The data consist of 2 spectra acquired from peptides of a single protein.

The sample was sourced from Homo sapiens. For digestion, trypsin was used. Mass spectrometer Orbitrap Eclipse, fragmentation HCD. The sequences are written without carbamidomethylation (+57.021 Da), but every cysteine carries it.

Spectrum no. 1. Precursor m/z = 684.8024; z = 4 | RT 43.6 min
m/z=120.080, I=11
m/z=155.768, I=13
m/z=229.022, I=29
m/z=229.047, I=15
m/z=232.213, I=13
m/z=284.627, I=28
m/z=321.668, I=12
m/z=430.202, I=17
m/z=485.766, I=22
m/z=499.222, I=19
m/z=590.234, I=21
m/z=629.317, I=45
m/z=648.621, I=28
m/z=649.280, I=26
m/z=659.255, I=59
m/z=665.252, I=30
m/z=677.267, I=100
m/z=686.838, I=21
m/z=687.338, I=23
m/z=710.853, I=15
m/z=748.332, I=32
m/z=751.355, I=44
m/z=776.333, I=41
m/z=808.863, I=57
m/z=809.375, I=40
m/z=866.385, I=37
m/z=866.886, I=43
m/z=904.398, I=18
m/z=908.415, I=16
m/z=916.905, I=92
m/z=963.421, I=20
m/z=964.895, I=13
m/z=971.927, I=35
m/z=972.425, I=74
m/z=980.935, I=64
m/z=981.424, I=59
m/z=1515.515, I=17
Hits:
1) RSADCSVQTDDEDSAEWEQPVRR	confident
What each peak is:
m/z=120.080, I=11 "none"
m/z=155.768, I=13 "none"
m/z=229.022, I=29 "none"
m/z=229.047, I=15 "none"
m/z=232.213, I=13 "none"
m/z=284.627, I=28 "none"
m/z=321.668, I=12 "none"
m/z=430.202, I=17 "b4+"
m/z=485.766, I=22 "y7++"
m/z=499.222, I=19 "none"
m/z=590.234, I=21 "b5+"
m/z=629.317, I=45 "y10++"
m/z=648.621, I=28 "none"
m/z=649.280, I=26 "none"
m/z=659.255, I=59 "b6-H2O+"
m/z=665.252, I=30 "none"
m/z=677.267, I=100 "b6+"
m/z=686.838, I=21 "y11++"
m/z=687.338, I=23 "y11++ isotope"
m/z=710.853, I=15 "none"
m/z=748.332, I=32 "none"
m/z=751.355, I=44 "y12++"
m/z=776.333, I=41 "b7+"
m/z=808.863, I=57 "y13++"
m/z=809.375, I=40 "none"
m/z=866.385, I=37 "y14++"
m/z=866.886, I=43 "y14++ isotope"
m/z=904.398, I=18 "b8+"
m/z=908.415, I=16 "none"
m/z=916.905, I=92 "y15++"
m/z=963.421, I=20 "none"
m/z=964.895, I=13 "none"
m/z=971.927, I=35 "y16-H2O++"
m/z=972.425, I=74 "y16-NH3++"
m/z=980.935, I=64 "y16++"
m/z=981.424, I=59 "none"
m/z=1515.515, I=17 "none"

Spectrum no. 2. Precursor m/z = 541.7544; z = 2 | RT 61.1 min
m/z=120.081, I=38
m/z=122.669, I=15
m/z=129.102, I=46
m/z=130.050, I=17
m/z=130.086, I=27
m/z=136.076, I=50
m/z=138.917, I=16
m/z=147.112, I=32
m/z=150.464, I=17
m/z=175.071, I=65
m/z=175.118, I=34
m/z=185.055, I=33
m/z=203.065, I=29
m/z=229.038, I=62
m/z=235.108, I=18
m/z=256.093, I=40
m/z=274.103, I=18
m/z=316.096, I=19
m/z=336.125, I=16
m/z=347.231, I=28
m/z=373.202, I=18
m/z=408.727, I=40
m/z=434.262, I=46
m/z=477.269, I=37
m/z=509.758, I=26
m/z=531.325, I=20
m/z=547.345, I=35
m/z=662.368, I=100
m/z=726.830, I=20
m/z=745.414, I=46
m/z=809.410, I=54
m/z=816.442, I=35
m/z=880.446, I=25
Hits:
1) DSAM(+15.99)DLSSLK	confident
What each peak is:
m/z=120.081, I=38 "none"
m/z=122.669, I=15 "none"
m/z=129.102, I=46 "y1-H2O+"
m/z=130.050, I=17 "none"
m/z=130.086, I=27 "y1-NH3+"
m/z=136.076, I=50 "none"
m/z=138.917, I=16 "none"
m/z=147.112, I=32 "y1+"
m/z=150.464, I=17 "none"
m/z=175.071, I=65 "a2+"
m/z=175.118, I=34 "none"
m/z=185.055, I=33 "b2-H2O+"
m/z=203.065, I=29 "b2+"
m/z=229.038, I=62 "none"
m/z=235.108, I=18 "none"
m/z=256.093, I=40 "b3-H2O+"
m/z=274.103, I=18 "b3+"
m/z=316.096, I=19 "none"
m/z=336.125, I=16 "none"
m/z=347.231, I=28 "y3+"
m/z=373.202, I=18 "none"
m/z=408.727, I=40 "none"
m/z=434.262, I=46 "y4+"
m/z=477.269, I=37 "none"
m/z=509.758, I=26 "precursor-CH4SO++"
m/z=531.325, I=20 "none"
m/z=547.345, I=35 "y5+"
m/z=662.368, I=100 "y6+"
m/z=726.830, I=20 "none"
m/z=745.414, I=46 "y7-CH4SO+"
m/z=809.410, I=54 "y7+"
m/z=816.442, I=35 "y8-CH4SO+"
m/z=880.446, I=25 "y8+"

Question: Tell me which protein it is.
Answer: Protein bassoon (BSN, Q9UPA5).